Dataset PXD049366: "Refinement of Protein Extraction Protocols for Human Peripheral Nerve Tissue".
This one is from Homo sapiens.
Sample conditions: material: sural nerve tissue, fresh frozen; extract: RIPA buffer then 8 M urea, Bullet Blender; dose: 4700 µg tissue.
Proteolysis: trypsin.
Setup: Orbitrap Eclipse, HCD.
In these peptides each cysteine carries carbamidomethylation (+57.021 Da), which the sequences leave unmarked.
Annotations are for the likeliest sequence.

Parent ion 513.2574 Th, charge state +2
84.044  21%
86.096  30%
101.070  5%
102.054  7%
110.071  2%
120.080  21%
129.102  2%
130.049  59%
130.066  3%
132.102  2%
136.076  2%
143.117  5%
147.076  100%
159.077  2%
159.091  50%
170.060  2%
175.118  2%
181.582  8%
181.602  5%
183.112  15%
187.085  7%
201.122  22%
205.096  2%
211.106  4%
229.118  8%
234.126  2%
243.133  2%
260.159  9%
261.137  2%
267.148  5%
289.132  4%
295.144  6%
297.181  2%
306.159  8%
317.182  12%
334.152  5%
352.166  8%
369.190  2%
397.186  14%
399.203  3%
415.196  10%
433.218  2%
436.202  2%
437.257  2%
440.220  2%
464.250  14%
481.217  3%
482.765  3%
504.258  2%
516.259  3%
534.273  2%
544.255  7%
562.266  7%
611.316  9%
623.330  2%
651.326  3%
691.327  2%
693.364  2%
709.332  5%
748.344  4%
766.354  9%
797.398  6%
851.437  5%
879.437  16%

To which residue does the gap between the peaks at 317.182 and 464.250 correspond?
Here the gap is 147.068, a match for phenylalanine (F) with its residue mass of 147.068.

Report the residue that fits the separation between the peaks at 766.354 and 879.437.
The spacing of 113.083 matches leucine or isoleucine (L/I), whose residue mass is 113.084.

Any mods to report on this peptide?
None to report.

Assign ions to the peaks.
84.044 is Imm-E-H2O, 86.096 is Imm-L/I, 101.070 is Imm-Q, 102.054 is a1, 120.080 is Imm-F, 130.049 is y1-NH3, 147.076 is y1, 159.091 is Imm-W, 201.122 is a2, 205.096 is internal FG, 211.106 is b2-H2O, 229.118 is b2, 243.133 is y2-NH3, 260.159 is y2, 267.148 is internal FF-CO, 295.144 is internal FF, 306.159 is internal WF-CO, 317.182 is y3, 334.152 is internal WF, 352.166 is internal FFG, 397.186 is b3-H2O, 415.196 is b3, 464.250 is y4, 534.273 is a4, 544.255 is b4-H2O, 562.266 is b4, 611.316 is y5, 691.327 is b5-H2O, 709.332 is b5, 748.344 is b6-H2O, 766.354 is b6, 797.398 is y6, 851.437 is a7, 879.437 is b7

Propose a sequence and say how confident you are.
EVWFFGLQ
Probability correct: 99%